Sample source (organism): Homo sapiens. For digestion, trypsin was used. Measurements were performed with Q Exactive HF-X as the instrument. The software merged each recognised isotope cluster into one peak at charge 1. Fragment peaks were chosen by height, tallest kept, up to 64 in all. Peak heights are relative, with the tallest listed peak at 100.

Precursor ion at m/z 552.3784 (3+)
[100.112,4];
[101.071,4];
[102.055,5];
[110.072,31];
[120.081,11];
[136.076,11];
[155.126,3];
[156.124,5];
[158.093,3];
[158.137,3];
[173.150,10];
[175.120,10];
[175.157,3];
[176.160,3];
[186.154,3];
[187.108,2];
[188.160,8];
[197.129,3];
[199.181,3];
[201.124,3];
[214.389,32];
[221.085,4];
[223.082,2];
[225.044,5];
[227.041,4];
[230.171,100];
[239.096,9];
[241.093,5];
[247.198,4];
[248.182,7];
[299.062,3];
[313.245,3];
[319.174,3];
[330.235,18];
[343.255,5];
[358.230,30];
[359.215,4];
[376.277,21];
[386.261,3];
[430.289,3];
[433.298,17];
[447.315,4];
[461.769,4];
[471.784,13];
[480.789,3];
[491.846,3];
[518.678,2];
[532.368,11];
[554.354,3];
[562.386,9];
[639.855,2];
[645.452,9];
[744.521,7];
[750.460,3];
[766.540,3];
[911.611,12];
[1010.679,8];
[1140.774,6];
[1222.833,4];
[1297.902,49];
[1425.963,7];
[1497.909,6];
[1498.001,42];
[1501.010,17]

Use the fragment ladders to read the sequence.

The precursor at m/z 552.3784 with charge 3+ has a neutral mass of 1654.113 Da.

y ladder (C-terminus first), start = water + proton (19.018):
y1 376.277: +357.259 = K(+229.16)
y2 433.298: +57.021 = G
y3 532.368: +99.070 = V
y4 645.452: +113.084 = L/I
y5 744.521: +99.069 = V
y? 1297.902: +553.381 = a gap, left open
Delta mass, final y ion to intact peptide (MH+): 357.22 = Q with the terminal +229.16

b ladder, read from the N-terminal end, beginning with a proton (1.007):
b1 358.230: +357.223 = Q with the terminal +229.16
b3 554.354: +196.124 = possibly P + V (order not shown)
b4 911.611: +357.257 = K(+229.16)
b5 1010.679: +99.068 = V
b7 1222.833: +212.154 = possibly L/I + V (order not shown)
Taking water and the last b ion from MH+ leaves 414.28 = possibly G + K(+229.16) (order not shown)

Sequence with mass gaps: [TMT6plex]-Q[196.124]K[TMT6plex]VLVGK[TMT6plex]. I and L are not distinguished.

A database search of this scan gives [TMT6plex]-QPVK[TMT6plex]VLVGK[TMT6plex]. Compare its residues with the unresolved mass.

PV weighs 196.121, for the gap of 196.124.
Whole peptide: calculated 1654.111 Da, measured 1654.113.

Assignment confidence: 0.99
What each peak is:
376.28 → y1
433.30 → y2
532.37 → y3
645.45 → y4
744.52 → y5
1297.90 → y8
358.23 → b1
554.35 → b3
911.61 → b4
1010.68 → b5
562.39 → b6^2
1222.83 → b7
330.24 → a1
766.54 → internal PVK[TMT6plex]VL
101.07 → imm. Q
230.17 → tag ion